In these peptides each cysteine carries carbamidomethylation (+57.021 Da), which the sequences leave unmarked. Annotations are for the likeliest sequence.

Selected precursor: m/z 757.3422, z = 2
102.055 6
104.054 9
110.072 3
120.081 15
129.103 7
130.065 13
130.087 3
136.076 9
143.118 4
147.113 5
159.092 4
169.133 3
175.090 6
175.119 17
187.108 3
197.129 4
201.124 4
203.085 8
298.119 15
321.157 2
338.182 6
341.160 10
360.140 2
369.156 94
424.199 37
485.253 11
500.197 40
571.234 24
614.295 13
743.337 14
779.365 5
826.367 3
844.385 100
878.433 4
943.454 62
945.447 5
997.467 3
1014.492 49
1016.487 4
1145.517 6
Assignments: y1 +R = 175.119, y2 +Y = 338.182, y3 +F = 485.253, y4 +E = 614.295, y5 +E = 743.337, y6 +T = 844.385, y7 +V = 943.454, y8 +A = 1014.492, b2 +[Gln->pyro-Glu]-QW = 298.119, b3 +A = 369.156, b4 +M = 500.197, b5 +A = 571.234, y2-NH3 = 321.157, y6-H2O = 826.367, y8-NH3 = 997.467, a3 = 341.160, internal AM-CO = 175.090, internal VT = 201.124, internal AM = 203.085, internal TEE = 360.140, imm E = 102.055, imm M = 104.054, imm F = 120.081, imm Y = 136.076, imm W = 159.092
ID: [Gln->pyro-Glu]-QWAMAVTEEFYR
Certainty: 0.99
Modified residues: cyclisation to pyroglutamate on the N-terminus; Calculated mass: 1512.6708 Da; Residues whose order the peaks leave open: Q1-W2

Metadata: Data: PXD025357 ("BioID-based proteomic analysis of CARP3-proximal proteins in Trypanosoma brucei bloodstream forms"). Organism: Trypanosoma brucei. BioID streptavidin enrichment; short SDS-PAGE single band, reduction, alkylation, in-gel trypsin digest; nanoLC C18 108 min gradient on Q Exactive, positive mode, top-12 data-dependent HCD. Conditions of this sample: material: cells; time: bloodstream form. Protein digestion was performed with trypsin. Instrument = Q Exactive. These are deconvoluted peaks, so an ion of higher charge, the precursor included, can appear at its 1+ m/z.